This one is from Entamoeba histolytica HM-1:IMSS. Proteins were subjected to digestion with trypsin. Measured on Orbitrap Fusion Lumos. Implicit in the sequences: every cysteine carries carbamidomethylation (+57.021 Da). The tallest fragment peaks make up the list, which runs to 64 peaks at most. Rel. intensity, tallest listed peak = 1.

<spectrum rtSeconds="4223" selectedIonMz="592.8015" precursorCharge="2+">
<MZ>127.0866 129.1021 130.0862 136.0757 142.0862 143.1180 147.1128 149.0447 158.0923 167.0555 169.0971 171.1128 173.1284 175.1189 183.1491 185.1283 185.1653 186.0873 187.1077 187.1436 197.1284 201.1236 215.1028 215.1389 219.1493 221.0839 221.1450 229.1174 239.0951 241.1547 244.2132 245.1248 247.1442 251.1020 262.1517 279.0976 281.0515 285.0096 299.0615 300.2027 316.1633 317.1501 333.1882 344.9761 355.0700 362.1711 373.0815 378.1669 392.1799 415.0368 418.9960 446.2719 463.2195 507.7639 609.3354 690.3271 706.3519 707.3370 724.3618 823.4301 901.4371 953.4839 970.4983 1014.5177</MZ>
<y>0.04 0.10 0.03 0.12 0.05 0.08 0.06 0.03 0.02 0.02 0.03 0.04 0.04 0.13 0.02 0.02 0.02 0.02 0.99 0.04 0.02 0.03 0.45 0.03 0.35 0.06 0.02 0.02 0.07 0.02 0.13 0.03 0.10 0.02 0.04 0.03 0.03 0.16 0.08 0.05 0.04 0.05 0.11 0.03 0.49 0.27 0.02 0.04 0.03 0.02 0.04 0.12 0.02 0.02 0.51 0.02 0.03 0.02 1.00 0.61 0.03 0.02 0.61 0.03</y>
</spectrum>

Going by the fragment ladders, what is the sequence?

Precursor record: m/z 592.8015 | charge 2+ | neutral mass 1183.588 Da.

y series (read from the C-terminus; start 19.018, water plus a proton):
y1 175.1189: +156.1011 = R
y2 262.1517: +87.0328 = S
y3 333.1882: +71.0365 = A
y4 446.2719: +113.0837 = L/I
y5 609.3354: +163.0635 = Y
y6 724.3618: +115.0264 = D
y7 823.4301: +99.0683 = V
y8 970.4983: +147.0682 = F
Mass difference, last y ion to MH+: 214.10 = a gap that fits D + V (order open)

Reading the b ions from the N-terminus, with a proton (1.007) as the start:
b2 215.1028: +214.0955 = a gap that fits D + V (order open)
b3 362.1711: +147.0683 = F

From these steps alone: [214.0955 Da]FVDYLASR. L = Leu or Ile.

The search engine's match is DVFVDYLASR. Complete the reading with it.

214.0955: DV, 214.095 by calculation
Its calculated mass is 1183.587 Da, and the precursor gives 1183.588.

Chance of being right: 99%
Explained peaks: 136.0757 = imm(Y) | 158.0923 = y1-17 | 175.1189 = y1 | 185.1283 = int. LA | 187.1077 = a2 | 215.1028 = b2 | 219.1493 = int. VF-28 | 245.1248 = y2-17 | 247.1442 = int. VF | 251.1020 = int. DY-28 | 262.1517 = y2 | 279.0976 = int. DY | 316.1633 = y3-17 | 333.1882 = y3 | 362.1711 = b3 | 378.1669 = int. VDY | 392.1799 = int. DYL | 446.2719 = y4 | 463.2195 = int. DYLA | 609.3354 = y5 | 706.3519 = y6-18 | 707.3370 = y6-17 | 724.3618 = y6 | 823.4301 = y7 | 970.4983 = y8